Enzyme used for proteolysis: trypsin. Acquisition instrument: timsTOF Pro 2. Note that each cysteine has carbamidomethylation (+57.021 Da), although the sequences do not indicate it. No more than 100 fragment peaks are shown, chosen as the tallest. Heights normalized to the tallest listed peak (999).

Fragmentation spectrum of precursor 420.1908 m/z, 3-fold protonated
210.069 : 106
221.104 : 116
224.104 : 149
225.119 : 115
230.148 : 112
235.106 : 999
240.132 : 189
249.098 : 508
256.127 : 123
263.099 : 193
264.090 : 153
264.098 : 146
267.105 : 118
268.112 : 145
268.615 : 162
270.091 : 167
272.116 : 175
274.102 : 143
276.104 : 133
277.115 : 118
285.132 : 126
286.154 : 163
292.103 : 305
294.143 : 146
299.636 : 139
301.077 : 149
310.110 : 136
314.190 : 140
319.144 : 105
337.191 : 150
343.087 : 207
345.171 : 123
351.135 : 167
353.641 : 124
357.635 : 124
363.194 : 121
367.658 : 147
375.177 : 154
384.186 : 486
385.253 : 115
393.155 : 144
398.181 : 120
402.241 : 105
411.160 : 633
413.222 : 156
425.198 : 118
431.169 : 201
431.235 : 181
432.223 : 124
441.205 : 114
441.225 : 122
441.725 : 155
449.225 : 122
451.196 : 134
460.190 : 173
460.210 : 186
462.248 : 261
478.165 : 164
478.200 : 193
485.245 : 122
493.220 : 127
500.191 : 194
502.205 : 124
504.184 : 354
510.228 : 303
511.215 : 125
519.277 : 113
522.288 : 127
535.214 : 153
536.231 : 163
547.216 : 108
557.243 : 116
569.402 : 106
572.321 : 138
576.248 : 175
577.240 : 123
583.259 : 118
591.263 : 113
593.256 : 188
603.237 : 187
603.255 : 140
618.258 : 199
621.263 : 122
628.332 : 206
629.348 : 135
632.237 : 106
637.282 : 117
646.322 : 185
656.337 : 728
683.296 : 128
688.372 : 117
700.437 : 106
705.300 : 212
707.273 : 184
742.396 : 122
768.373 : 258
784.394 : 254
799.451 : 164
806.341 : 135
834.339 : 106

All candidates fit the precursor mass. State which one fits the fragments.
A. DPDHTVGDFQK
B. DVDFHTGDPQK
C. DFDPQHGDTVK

C, that is, DFDPQHGDTVK.

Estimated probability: 0.99
Identified fragments: 235.11 a(2) | 263.10 b(2) | 384.19 y(7)-NH3 2+ | 432.22 y(8)-H2O 2+ | 441.23 y(8) 2+ | 462.25 y(4) | 519.28 y(5) | 603.24 b(5) | 656.34 y(6) | 784.39 y(7)